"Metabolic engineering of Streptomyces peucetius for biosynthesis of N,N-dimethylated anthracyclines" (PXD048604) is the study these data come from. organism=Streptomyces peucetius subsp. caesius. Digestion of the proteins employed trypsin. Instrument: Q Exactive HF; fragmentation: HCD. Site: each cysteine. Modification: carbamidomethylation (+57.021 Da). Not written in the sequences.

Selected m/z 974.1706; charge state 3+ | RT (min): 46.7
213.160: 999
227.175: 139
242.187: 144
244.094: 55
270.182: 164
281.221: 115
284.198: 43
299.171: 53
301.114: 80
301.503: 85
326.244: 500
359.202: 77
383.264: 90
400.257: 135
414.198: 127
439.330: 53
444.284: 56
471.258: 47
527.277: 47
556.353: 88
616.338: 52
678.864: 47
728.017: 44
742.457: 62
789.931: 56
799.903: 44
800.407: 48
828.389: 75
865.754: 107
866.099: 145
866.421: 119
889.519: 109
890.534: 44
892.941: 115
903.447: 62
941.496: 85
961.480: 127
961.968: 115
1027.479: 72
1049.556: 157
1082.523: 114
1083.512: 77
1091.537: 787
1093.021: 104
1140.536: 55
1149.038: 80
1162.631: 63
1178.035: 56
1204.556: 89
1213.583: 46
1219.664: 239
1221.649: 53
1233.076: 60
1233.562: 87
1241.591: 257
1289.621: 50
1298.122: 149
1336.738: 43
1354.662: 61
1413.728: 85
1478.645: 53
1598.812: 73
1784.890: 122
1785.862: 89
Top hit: VLILGQDPYHGEGQGHGLCFSVRPGVK
Confidence: very strong, 99%
Lower-ranked matches: nothing close
PTMs: only the fixed ones
Elemental formula: C130H202N38O37S
Precursor error: +2.9 ppm
Bonds covered: 17 of 26
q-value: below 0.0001
Fragment ions: b2 (213.160), y20^2 (1091.537), b3 (326.244), y23^2 (1241.591), y11 (1219.664), y9 (1049.556), y24^2 (1298.122), int. LI (227.175), y4 (400.257), y18^2 (961.480), int. LGQD (414.198), y17 (1784.890), y17^2 (892.941), y20-H2O^2 (1082.523), y8 (889.519), y24^3 (865.754), y22-NH3^2 (1204.556), y5 (556.353), y13 (1413.728), y21^2 (1149.038), int. GQD (301.114), y15 (1598.812), y10 (1162.631), y7 (742.457), y25^3 (903.447), y25^2 (1354.662), y23-NH3^2 (1233.076), int. QD (244.094), y21-NH3^2 (1140.536), b4 (439.330), int. LGQ (299.171), y24-NH3^2 (1289.621), y15^2+i (800.407), y12^2 (678.864), y15^2 (799.903), int. ILG (284.198)